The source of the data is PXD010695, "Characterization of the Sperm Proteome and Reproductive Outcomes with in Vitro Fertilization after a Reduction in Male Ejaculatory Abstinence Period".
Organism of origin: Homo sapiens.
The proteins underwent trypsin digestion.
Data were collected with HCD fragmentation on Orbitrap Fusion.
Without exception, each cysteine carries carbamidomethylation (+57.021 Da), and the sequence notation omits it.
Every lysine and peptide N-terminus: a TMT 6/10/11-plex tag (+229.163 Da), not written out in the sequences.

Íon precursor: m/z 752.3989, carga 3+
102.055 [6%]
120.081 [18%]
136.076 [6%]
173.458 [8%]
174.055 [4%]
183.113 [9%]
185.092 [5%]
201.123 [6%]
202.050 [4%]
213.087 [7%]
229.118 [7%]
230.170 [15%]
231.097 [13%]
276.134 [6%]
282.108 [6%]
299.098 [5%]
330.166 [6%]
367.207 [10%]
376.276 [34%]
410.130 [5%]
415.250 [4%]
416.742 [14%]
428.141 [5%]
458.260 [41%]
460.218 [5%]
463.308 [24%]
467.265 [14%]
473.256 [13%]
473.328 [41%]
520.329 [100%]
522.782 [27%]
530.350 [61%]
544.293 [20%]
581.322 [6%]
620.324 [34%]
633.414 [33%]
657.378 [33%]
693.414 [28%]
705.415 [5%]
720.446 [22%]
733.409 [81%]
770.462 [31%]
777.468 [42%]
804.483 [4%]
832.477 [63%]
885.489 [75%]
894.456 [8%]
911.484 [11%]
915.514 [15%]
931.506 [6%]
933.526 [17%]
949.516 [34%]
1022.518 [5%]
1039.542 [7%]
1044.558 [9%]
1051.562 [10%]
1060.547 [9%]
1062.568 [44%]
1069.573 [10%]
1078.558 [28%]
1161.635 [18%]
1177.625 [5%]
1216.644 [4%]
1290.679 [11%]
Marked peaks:
- y1 +K, 376.276
- y2 +P, 473.328
- y3 +G, 530.350
- y4 +Y, 693.414
- y5 +W[Dioxidation], 911.484
- y6 +Q, 1039.542
- b2 +NA, 415.250
- b3 +E, 544.293
- b4 +L, 657.378
- b5 +I, 770.462
- b6 +D, 885.489
- b8 +PS, 1069.573
- b9 +F, 1216.644
- y5-17, 894.456
- y6-17, 1022.518
- b8-18, 1051.562
- int PSFQ, 460.218
- Imm-E, 102.055
- Imm-F, 120.081
- Imm-Y, 136.076
- whole tag, 230.170
ID: NAELIDPSFQW[Dioxidation]YGPK [highly likely]
Monoisotopic mass: 2254.1676 Da | Intensity explained: 34% | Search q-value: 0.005 | Organism: Homo sapiens | Precursor neutral mass: 2254.175 Da | Residues whose order the peaks leave open: N1-A2, P7-S8